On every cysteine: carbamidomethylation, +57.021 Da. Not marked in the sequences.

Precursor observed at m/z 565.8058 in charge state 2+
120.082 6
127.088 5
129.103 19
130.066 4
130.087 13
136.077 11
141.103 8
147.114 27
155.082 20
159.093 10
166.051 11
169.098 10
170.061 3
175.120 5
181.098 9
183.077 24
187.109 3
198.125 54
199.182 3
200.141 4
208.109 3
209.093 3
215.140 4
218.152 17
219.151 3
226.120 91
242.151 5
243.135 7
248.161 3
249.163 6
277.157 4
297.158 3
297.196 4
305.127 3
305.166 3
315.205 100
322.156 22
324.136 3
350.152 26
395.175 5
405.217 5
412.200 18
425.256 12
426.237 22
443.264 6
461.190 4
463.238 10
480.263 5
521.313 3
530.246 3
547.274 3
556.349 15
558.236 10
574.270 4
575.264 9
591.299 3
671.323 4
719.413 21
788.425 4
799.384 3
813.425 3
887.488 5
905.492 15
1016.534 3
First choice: [+26.0157]-AQWYLQPAK (leaning)
Observed mass: 1129.597 Da
Peak assignments: 315.205 [y(3)], 226.120 [b(2)], 198.125 [a(2)], 147.114 [y(1)], 350.152 [int WY], 426.237 [y(4)-NH3], 322.156 [int WY-CO], 719.413 [y(6)], 129.103 [y(1)-H2O], 412.200 [b(3)], 218.152 [y(2)], 905.492 [y(7)], 556.349 [y(5)], 130.087 [y(1)-NH3], 425.256 [y(4)-H2O], 136.077 [immonium Y], 169.098 [int PA], 558.236 [b(4)-NH3], 463.238 [int WYL], 159.093 [immonium W], 575.264 [b(4)], 141.103 [int PA-CO], 443.264 [y(4)], 249.163 [int YL-CO], 395.175 [b(3)-NH3], 405.217 [int YLQ], 242.151 [int LQ], 277.157 [int YL], 671.323 [b(5)-NH3], 297.196 [y(3)-H2O], 200.141 [y(2)-H2O], 297.158 [int QPA], 209.093 [b(2)-NH3], 799.384 [b(6)-NH3], 208.109 [b(2)-H2O], 1016.534 [y(8)-NH3], 591.299 [int QWYL]

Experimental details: The sample is from Bombyx mori. Experimental condition: material: whole animal; time: egg, freshly laid (white); stage: egg. The digesting enzyme was trypsin. The instrument was Orbitrap Exploris 480, and the fragmentation method was HCD.